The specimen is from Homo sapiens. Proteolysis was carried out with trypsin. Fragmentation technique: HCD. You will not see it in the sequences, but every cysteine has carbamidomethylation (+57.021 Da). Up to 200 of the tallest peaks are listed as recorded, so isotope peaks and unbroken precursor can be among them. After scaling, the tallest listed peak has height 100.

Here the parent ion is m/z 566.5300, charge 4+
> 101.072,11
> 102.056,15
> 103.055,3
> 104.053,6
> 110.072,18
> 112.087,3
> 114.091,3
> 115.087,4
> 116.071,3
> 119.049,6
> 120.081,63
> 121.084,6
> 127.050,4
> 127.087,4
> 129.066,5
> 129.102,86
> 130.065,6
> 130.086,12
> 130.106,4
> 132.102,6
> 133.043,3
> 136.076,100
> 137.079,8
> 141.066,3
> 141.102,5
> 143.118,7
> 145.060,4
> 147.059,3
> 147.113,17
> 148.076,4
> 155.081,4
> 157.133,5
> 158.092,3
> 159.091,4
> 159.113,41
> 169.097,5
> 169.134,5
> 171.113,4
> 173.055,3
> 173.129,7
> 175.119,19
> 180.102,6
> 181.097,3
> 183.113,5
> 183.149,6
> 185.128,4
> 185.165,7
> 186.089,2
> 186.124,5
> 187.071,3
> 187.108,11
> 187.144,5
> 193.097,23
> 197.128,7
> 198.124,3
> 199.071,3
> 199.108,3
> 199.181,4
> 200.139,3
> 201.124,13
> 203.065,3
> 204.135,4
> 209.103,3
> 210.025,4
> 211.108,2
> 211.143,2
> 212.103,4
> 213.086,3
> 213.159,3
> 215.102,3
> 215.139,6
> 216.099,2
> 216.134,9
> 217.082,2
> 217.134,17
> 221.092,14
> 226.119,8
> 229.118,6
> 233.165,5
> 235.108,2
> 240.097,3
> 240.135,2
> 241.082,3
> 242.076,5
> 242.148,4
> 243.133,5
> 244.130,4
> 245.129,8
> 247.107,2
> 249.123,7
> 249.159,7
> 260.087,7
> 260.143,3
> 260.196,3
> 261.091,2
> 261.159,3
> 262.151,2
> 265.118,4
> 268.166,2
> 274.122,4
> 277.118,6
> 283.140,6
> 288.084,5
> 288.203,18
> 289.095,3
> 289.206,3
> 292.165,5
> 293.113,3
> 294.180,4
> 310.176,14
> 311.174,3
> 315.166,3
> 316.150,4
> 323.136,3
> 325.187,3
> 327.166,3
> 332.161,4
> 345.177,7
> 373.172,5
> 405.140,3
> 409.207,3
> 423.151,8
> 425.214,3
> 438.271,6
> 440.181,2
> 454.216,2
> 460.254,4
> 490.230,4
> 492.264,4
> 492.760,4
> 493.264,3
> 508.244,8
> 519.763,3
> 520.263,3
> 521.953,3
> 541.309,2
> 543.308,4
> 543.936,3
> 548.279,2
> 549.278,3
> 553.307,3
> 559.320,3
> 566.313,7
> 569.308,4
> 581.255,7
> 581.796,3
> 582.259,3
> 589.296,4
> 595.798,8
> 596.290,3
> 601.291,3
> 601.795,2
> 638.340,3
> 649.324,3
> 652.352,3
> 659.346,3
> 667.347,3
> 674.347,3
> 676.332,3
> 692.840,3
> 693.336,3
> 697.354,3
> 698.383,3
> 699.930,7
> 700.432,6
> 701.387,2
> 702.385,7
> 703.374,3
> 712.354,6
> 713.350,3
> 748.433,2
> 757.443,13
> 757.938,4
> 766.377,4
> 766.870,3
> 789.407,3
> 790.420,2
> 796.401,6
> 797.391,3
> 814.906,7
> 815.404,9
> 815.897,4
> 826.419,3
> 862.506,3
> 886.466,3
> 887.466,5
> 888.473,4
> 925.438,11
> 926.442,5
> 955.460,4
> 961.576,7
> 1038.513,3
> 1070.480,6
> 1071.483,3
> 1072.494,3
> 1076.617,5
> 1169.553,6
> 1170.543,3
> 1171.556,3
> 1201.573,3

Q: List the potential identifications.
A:
* YGSDIVPFSKVDEEQMKYK - 99%

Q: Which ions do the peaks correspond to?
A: 136.08 (imm Y), 129.10 (y1-H2O), 120.08 (imm F), 193.10 (a2), 147.11 (y1), 102.06 (imm E), 310.18 (y2), 221.09 (b2), 130.09 (y1-NH3), 101.07 (imm Q), 815.40 (y13²⁺ iso1), 137.08 (imm Y iso1), 423.15 (b4), 814.91 (y13²⁺), 260.09 (int(GSD)), 121.08 (imm F iso1), 1070.48 (y8), 438.27 (y3), 104.05 (imm M), 1169.55 (y9), 292.17 (y2-H2O), 242.08 (int(GSD-H2O)), 373.17 (int(GSDI)), 130.11 (y1-H2O iso1), 316.15 (int(SDI)), 332.16 (int(PFS)), 569.31 (y4), 955.46 (y7), 766.38 (y12²⁺), 460.25 (int(PFSK)), 405.14 (b4-H2O), 692.84 (y11²⁺), 826.42 (y6), 1071.48 (y8 iso1), 693.34 (y11²⁺ iso1), 559.32 (int(PFSKV)), 674.35 (int(PFSKVD)), 649.32 (y10²⁺), 1072.49 (y8 iso2), 261.09 (int(GSD) iso1)

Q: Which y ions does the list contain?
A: y1, y2, y3, y4, y6, y7, y8, y9, y10, y11, y12 and y13.

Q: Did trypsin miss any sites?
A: 2, after K10 and K17.